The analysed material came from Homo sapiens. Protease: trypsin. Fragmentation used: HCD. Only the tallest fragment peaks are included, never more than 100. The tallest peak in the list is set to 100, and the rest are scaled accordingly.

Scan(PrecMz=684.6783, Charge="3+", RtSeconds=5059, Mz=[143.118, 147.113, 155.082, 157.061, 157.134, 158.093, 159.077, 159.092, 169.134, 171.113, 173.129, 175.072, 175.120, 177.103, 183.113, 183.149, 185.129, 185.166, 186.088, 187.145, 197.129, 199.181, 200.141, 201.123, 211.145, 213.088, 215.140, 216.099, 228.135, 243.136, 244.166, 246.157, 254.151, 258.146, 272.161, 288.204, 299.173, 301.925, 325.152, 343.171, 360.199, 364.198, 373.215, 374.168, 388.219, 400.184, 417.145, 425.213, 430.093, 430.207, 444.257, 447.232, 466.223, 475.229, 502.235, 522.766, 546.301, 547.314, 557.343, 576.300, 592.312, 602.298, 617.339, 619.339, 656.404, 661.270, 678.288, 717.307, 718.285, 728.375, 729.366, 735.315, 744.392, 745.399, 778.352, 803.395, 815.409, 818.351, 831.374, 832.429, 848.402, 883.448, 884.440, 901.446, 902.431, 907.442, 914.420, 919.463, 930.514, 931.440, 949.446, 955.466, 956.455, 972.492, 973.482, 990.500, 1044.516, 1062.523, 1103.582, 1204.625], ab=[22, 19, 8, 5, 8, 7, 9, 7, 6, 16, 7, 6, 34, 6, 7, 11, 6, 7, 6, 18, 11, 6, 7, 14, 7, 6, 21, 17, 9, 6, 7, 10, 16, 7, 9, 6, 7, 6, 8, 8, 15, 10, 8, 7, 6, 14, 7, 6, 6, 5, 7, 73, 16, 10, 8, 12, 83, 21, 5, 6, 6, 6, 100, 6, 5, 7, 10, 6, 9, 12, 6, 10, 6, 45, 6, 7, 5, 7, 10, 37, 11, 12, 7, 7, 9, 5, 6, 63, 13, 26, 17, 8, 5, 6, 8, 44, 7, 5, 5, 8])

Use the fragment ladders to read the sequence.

With a charge of 3+, the precursor at m/z 684.6783 amounts to 2051.013 Da as a neutral molecule.

Reading the y ions from the C-terminus, with water plus a proton (19.018) as the start:
y1 175.120: +156.102 = R
y2 246.157: +71.037 = A
y3 360.199: +114.042 = N
y4 447.232: +87.033 = S
y5 546.301: +99.069 = V
y6 617.339: +71.038 = A
y7 745.399: +128.060 = Q
y8 832.429: +87.030 = S
y9 919.463: +87.034 = S
y10 990.500: +71.037 = A
y11 1103.582: +113.082 = L/I
y12 1204.625: +101.043 = T
From the last y ion up to MH+: 847.40 = residues not identified by this step

We read the b series from the N-terminus, starting from a proton (1.007):
b2 171.113: +170.106 = a gap consistent with A + V, or G + L/I
b4 400.184: +229.071 = a gap consistent with D + N
b6 678.288: +278.104 = a gap consistent with D + Y, or F + M
b7 735.315: +57.027 = G
b8 848.402: +113.087 = L/I
b9 949.446: +101.044 = T
b10 1062.523: +113.077 = L/I

Reading, N- to C-terminus: <gap 170.106><gap 229.071><gap 278.104>GLTLASSQAVSNAR (unresolved stretches are given as masses). Any L could be I.

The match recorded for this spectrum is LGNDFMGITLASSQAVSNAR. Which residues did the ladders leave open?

Gap 170.106 -> LG (170.106)
Gap 229.071 -> ND (229.070)
Gap 278.104 -> FM (278.109)
Its calculated mass is 2051.011 Da, and the precursor gives 2051.013.

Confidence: confident
Fragment matches: 143.12 (a2) | 157.06 (internal SS-H2O) | 157.13 (internal LA-CO) | 158.09 (y1-NH3) | 159.08 (internal AS) | 171.11 (b2) | 175.07 (internal SS) | 175.12 (y1) | 185.13 (internal LA) | 186.09 (internal NA) | 187.15 (internal IT-CO) | 197.13 (internal IT-H2O) | 215.14 (internal IT) | 216.10 (internal SQ) | 246.16 (y2) | 254.15 (internal GIT-H2O) | 258.15 (internal AVS) | 272.16 (internal GIT) | 299.17 (internal QAV) | 343.17 (y3-NH3) | 360.20 (y3) | 364.20 (y7-H2O²⁺) | 374.17 (internal ASSQ) | 400.18 (b4) | 430.21 (y4-NH3) | 447.23 (y4) | 546.30 (y5) | 617.34 (y6) | 661.27 (b6-NH3) | 678.29 (b6) | 717.31 (b7-H2O) | 718.29 (b7-NH3) | 728.38 (y7-NH3) | 735.32 (b7) | 744.39 (y15-H2O²⁺) | 745.40 (y7) | 815.41 (y8-NH3) | 831.37 (b8-NH3) | 832.43 (y8) | 848.40 (b8) | 884.44 (y17²⁺) | 901.45 (y9-H2O) | 902.43 (y9-NH3) | 919.46 (y9) | 931.44 (b9-H2O) | 949.45 (b9) | 972.49 (y10-H2O) | 990.50 (y10) | 1044.52 (b10-H2O) | 1062.52 (b10) | 1103.58 (y11) | 1204.63 (y12)